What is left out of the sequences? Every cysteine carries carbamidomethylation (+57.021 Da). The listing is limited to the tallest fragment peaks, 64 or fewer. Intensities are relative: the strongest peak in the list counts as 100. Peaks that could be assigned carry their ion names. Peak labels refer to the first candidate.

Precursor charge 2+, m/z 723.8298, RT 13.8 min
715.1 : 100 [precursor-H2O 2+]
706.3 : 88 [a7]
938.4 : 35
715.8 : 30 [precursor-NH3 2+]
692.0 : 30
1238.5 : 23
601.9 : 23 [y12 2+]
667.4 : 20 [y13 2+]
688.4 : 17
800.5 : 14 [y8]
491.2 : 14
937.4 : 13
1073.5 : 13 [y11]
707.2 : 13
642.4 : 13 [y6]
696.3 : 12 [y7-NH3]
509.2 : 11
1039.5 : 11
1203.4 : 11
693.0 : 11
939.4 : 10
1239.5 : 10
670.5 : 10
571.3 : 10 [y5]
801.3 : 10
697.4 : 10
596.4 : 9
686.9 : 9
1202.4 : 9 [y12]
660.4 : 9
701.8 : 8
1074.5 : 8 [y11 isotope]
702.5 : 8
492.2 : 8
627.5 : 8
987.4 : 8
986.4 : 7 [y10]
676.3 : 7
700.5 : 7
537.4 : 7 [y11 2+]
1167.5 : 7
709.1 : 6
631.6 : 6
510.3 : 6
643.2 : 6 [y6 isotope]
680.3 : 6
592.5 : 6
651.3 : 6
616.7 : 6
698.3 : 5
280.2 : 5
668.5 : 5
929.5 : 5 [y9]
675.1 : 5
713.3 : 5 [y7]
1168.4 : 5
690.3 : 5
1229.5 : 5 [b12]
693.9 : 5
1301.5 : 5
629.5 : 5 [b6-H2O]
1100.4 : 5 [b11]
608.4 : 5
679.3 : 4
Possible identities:
- IMESGESAASHEAK - high, 99%
Modified residues: none
Share of listed intensity explained: 48%
Cleavages seen: 11 of 13
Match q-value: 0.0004
Residues the ladder does not order: S10-H11, A13-K14

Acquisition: Sample conditions: run type: standard; material: synthetic tryptic peptide pool. MS/MS on Orbitrap Fusion ETD, fragmentation by CID. The fragment scans are low resolution (about ±0.5 m/z). The peptides are synthetic standards.